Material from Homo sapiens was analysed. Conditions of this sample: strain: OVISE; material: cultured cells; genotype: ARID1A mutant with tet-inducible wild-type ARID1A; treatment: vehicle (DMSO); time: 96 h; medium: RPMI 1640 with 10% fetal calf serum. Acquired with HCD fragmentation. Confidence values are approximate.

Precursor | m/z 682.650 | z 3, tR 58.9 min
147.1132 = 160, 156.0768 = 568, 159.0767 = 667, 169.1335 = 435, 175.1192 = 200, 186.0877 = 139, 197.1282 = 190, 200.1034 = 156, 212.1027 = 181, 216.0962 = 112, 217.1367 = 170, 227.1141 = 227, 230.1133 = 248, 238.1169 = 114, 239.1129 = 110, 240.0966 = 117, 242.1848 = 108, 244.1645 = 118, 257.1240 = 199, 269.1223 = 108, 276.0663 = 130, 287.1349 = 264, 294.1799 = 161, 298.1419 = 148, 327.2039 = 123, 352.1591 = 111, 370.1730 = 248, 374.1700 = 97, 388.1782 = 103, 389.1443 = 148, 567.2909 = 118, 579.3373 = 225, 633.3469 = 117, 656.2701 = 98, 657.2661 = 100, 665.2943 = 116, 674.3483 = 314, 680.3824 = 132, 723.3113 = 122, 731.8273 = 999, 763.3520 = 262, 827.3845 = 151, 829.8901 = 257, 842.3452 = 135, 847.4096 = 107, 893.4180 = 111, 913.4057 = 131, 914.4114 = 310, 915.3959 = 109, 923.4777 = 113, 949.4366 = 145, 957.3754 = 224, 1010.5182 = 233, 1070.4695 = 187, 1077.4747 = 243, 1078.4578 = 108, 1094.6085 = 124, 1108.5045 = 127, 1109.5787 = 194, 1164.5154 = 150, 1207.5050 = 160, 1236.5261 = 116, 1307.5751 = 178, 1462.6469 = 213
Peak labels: y(1) +H at 156.0768, y(2) +A at 227.1141, y(7) at 842.3452, y(8) +D at 957.3754, y(9) +L at 1070.4695, y(13) at 1462.6469, y(13)++ at 731.8273, y(15)++ +PV at 829.8901, b(2) +SA at 159.0767, b(3) +A at 230.1133, b(4) +G at 287.1349, b(5) +T at 388.1782, y(6)-NH3 at 665.2943, y(13)-NH3++ at 723.3113, b(3)-H2O at 212.1027, b(4)-H2O at 269.1223, b(5)-H2O at 370.1730, internal PV-CO at 169.1335, internal PV at 197.1282, internal QA at 200.1034, internal QQ at 257.1240, internal DC(+57.02) at 276.0663, internal PVP at 294.1799
Shortlist:
#1 SAAGTPVPSAHLDC(+57.02)QAQQAH [99%]
Chemical formula: C84H132N28O30S | Theoretical neutral mass: 2044.9385 Da | Share of listed intensity explained: 50% | Cleavages seen: 10 of 19 | From protein: Enhancer of mRNA-decapping protein 4 (EDC4, Q6P2E9) | Protein positions: 1248-1267 | Species: Homo sapiens